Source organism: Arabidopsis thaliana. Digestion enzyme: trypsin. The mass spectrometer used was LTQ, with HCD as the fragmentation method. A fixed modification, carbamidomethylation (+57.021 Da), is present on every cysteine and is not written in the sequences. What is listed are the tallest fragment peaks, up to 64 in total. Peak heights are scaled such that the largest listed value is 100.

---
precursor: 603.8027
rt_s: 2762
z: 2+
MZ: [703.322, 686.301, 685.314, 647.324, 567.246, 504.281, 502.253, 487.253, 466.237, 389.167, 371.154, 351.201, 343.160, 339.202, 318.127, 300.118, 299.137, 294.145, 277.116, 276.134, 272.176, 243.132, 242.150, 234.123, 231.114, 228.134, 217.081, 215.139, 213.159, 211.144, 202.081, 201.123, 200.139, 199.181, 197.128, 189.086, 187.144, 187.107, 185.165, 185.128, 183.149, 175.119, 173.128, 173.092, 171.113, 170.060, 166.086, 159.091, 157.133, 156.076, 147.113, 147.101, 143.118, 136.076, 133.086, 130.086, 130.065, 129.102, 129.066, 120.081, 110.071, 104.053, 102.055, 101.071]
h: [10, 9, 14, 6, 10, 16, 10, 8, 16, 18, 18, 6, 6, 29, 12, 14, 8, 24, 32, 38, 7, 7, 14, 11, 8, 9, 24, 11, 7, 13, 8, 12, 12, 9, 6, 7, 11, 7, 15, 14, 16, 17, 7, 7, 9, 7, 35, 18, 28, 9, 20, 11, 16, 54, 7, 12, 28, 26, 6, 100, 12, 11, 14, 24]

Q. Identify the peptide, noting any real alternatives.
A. TDTAISNPLQF
Confidence: almost certain, 99%

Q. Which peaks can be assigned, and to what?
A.
120.081,imm. F
276.134,y2-H2O
166.086,y1
277.116,y2-NH3
339.202,internal PLQ
294.145,y2
217.081,b2
101.071,imm. Q
371.154,b4-H2O
389.167,b4
504.281,y4
300.118,b3-H2O
685.314,b7-H2O
318.127,b3
502.253,b5
703.322,b7
686.301,b7-NH3
299.137,internal SNP
487.253,y4-NH3
189.086,a2

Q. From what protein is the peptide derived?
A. Cysteine proteinase inhibitor 2 (CYS2, Q8L5T9), residues 79 to 89.

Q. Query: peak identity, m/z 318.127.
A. m/z 318.127 is due to b3, that is, the first 3 residues (TDT), charge 1+.

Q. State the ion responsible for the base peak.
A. The identity of the m/z 120.081 peak is imm. F: the immonium ion of phenylalanine.

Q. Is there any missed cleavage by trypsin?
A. No missed sites.